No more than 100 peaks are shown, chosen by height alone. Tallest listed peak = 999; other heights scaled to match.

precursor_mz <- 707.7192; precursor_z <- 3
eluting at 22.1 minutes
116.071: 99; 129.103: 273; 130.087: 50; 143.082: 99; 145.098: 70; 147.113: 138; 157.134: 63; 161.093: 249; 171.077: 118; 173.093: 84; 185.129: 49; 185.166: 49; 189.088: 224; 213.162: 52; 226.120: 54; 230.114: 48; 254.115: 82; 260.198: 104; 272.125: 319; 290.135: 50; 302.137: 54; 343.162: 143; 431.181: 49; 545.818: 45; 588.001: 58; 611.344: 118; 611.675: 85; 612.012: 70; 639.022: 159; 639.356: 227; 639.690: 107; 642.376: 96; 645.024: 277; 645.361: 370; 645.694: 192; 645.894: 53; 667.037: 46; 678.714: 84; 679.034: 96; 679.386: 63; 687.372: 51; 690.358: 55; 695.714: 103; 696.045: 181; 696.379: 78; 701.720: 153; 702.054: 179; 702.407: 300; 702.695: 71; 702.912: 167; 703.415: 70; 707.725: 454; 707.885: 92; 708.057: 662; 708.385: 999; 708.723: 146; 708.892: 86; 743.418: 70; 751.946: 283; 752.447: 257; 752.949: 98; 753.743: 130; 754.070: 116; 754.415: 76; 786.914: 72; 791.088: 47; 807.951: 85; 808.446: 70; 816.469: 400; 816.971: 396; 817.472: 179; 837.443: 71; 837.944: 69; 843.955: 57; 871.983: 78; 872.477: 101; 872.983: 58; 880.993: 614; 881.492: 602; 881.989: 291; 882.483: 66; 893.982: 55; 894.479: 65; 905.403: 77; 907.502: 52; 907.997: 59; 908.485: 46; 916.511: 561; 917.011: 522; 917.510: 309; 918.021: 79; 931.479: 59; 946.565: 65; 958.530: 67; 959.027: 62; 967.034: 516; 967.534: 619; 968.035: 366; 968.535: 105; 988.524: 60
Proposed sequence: STTAEEVNAKFREAAAGKLK, probability 99%
Mods: none
Molecular formula: C91H153N27O31
Precursor mass error: +6.2 ppm
Intensity explained: 66%
Bond coverage: 9 of 19
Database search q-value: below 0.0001
Source protein: Glyceraldehyde-3-phosphate dehydrogenase (DEACI_2591, A0A8S0X5T8)
Location: 252-271
Species: Acididesulfobacillus acetoxydans
Neutral mass: 2120.136 Da
Stretches of unproven order: S1-T2, N8-K10, F11-K18
Fragment assignments: 129.103 y1-18; 130.087 y1-17; 143.082 internal AA; 145.098 internal TA-28; 147.113 y1; 161.093 a2; 171.077 b2-18; 173.093 internal TA; 189.088 b2; 260.198 y2; 272.125 b3-18; 290.135 b3; 302.137 internal TAE; 343.162 b4-18; 431.181 internal TAEE; 545.818 y10^2+; 611.344 y17^3+; 611.675 y17^3+ 13C; 612.012 y17^3+ 13C2; 645.024 y18^3+; 645.361 y18^3+ 13C; 645.694 y18^3+ 13C2; 701.720 p-18^3+; 702.054 p-18^3+ 13C; 702.407 y13^2+; 702.912 y13^2+ 13C; 703.415 y13^2+ 13C2; 751.946 y14^2+; 752.447 y14^2+ 13C; 752.949 y14^2+ 13C2; 807.951 y15-17^2+; 808.446 y15-17^2+ 13C; 816.469 y15^2+; 816.971 y15^2+ 13C; 817.472 y15^2+ 13C2; 871.983 y16-18^2+; 872.477 y16-17^2+; 872.983 y16-17^2+ 13C; 880.993 y16^2+; 881.492 y16^2+ 13C; 881.989 y16^2+ 13C2; 907.502 y17-18^2+; 907.997 y17-18^2+ 13C; 916.511 y17^2+; 917.011 y17^2+ 13C; 917.510 y17^2+ 13C2; 931.479 b18^2+; 958.530 y18-17^2+; 959.027 y18-17^2+ 13C; 967.034 y18^2+; 967.534 y18^2+ 13C; 968.035 y18^2+ 13C2; 968.535 y18^2+ 13C3

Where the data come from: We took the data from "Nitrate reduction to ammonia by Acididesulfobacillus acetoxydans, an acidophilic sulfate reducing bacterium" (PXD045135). Organism of origin: Acididesulfobacillus acetoxydans. Sample details: strain: DSM 29876; material: cells; medium: anoxic basal medium with glycerol and yeast extract; time: mid-exponential phase; treatment: sulfate as electron acceptor (20 mM sulfate). Digestion protease: trypsin. The mass spectrometer used was Orbitrap Exploris 480, with HCD as the fragmentation method.